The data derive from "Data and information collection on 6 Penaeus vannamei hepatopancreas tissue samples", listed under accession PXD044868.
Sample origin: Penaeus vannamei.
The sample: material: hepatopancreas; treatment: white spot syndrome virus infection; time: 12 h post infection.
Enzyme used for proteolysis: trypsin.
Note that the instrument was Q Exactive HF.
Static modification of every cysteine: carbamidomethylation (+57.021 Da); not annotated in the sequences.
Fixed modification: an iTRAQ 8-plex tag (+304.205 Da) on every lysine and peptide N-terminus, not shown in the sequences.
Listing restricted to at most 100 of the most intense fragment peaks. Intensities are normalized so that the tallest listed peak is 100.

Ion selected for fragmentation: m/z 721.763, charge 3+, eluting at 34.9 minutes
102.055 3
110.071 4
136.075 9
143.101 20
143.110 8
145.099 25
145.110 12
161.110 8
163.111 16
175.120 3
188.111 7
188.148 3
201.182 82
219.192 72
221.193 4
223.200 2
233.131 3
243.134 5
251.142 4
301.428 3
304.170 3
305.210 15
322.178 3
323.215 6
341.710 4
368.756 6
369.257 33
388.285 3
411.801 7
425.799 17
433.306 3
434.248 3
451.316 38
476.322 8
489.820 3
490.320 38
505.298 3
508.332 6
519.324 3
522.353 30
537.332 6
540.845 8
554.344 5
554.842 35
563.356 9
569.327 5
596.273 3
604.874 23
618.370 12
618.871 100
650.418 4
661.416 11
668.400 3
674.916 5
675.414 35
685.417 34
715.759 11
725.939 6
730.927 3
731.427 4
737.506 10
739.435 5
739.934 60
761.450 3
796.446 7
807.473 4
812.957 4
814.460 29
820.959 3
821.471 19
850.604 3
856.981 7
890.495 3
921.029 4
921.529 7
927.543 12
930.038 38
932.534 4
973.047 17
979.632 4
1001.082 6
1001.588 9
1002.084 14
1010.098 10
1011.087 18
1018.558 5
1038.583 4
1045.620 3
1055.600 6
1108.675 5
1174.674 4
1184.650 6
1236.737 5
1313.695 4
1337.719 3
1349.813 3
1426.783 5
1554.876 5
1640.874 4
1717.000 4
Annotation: 618.871 = b5++, 739.934 = b7++, 451.316 = y1, 490.320 = b3++, 554.842 = b4++, 675.414 = b6++, 685.417 = y3, 369.257 = b1++, 522.353 = y2, 814.460 = y4, 821.471 = b8++, 425.799 = b2++, 305.210 = tag ion, 927.543 = y5, 715.759 = prec-H2O+++, 737.506 = b1, 136.075 = Y immonium, 856.981 = b9++, 796.446 = y4-H2O, 1184.650 = y7, 1055.600 = y6, 1108.675 = b4, 243.134 = internal LE, 1236.737 = b5, 1426.783 = y9, 979.632 = b3, 731.427 = b7-NH3++, 1313.695 = y8, 812.957 = b8-NH3++, 1038.583 = y6-NH3, 850.604 = b2, 668.400 = y3-NH3, 730.927 = b7-H2O++, 433.306 = y1-H2O, 102.055 = E immonium, 1349.813 = b6
Top hit: KLEEQIEYAK, almost certain
Modifications: only the fixed ones | Calculated monoisotopic mass: 2162.2715 Da | Share of listed intensity explained: 50% | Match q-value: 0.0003 | Protein: Hrp65 protein (C7M84_020310, A0A423SCI3) | Location: 258-267 | Organism: Penaeus vannamei | Residues the ladder does not order: none